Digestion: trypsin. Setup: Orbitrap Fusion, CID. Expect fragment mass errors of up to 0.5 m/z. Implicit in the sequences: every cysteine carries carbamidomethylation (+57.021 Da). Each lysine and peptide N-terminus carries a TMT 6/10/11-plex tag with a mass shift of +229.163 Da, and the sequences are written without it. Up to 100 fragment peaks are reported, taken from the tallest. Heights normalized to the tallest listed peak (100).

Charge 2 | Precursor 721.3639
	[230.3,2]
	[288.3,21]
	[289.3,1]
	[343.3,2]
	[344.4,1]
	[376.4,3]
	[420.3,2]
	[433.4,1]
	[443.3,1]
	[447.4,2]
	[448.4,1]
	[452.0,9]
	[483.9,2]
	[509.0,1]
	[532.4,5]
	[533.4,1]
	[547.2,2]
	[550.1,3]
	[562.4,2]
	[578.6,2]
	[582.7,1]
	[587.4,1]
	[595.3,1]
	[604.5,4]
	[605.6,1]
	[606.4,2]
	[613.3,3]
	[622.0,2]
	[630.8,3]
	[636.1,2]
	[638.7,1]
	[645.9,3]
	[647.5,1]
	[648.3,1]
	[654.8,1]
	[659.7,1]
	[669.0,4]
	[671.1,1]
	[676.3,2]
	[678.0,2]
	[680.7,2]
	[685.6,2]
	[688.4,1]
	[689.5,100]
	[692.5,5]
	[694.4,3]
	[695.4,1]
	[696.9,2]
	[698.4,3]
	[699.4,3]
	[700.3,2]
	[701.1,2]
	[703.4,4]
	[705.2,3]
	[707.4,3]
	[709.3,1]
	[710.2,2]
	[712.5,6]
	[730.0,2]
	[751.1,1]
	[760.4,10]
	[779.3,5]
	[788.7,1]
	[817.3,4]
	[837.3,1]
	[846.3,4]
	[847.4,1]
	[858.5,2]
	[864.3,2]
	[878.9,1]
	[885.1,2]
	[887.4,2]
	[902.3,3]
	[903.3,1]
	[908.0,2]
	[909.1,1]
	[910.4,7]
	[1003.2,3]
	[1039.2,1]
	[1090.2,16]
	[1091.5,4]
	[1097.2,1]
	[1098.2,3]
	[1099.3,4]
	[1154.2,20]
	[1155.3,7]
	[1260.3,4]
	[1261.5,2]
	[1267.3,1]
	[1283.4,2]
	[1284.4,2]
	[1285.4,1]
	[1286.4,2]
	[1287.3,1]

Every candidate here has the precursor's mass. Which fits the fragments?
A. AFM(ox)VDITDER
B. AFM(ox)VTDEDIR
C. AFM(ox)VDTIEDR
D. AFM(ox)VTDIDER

B, that is, AFM(ox)VTDEDIR.

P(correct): 0.99
Annotated peaks: [(288.3, "y2 +IR"), (532.4, "y4 +ED"), (694.4, "b4"), (910.4, "b6 +TD"), (1154.2, "b8 +ED"), (676.3, "b4-18"), (712.5, "parent-18(2+)"), (533.4, "y4 isotope"), (695.4, "b4 isotope"), (1155.3, "b8 isotope")]